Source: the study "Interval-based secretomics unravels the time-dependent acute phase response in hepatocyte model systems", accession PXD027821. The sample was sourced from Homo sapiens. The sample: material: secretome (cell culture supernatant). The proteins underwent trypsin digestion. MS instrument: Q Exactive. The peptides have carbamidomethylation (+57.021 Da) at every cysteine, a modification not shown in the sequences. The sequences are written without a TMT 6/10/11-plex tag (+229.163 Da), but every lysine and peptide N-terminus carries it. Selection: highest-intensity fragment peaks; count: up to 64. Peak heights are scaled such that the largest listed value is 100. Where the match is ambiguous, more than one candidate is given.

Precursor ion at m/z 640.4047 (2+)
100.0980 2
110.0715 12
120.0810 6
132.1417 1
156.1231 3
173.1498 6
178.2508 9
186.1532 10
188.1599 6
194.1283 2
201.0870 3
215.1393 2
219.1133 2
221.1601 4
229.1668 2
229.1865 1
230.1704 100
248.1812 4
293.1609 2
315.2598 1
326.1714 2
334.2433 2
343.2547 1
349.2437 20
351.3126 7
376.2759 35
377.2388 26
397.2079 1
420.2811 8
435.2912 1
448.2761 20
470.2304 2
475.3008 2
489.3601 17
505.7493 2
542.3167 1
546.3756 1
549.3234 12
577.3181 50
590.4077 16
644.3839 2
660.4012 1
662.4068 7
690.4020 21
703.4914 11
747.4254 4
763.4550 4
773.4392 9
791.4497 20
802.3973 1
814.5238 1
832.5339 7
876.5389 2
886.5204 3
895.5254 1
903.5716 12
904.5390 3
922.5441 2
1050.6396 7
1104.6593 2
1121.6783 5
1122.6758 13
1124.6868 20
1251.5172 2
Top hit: FAELTLK (secure)
Modified residues: only the fixed ones
Molecular formula: C55[13C]8H104N10[15N]2O15
Calculated monoisotopic mass: 1278.7953 Da
Precursor error: -0.4 ppm
Explained intensity: 73%
Taxon: Homo sapiens
Observed mass: 1278.795 Da
Stretches of unproven order: none
Peak identities: 376.2759 (y1), 489.3601 (y2), 590.4077 (y3), 703.4914 (y4), 832.5339 (y5), 903.5716 (y6), 377.2388 (b1), 448.2761 (b2), 577.3181 (b3), 690.4020 (b4), 791.4497 (b5), 904.5390 (b6), 814.5238 (y5-18), 773.4392 (b5-18), 886.5204 (b6-18), 349.2437 (a1), 420.2811 (a2), 549.3234 (a3), 662.4068 (a4), 763.4550 (a5), 876.5389 (a6), 201.0870 (AE internal), 215.1393 (LT internal), 120.0810 (F immonium), 230.1704 (intact tag)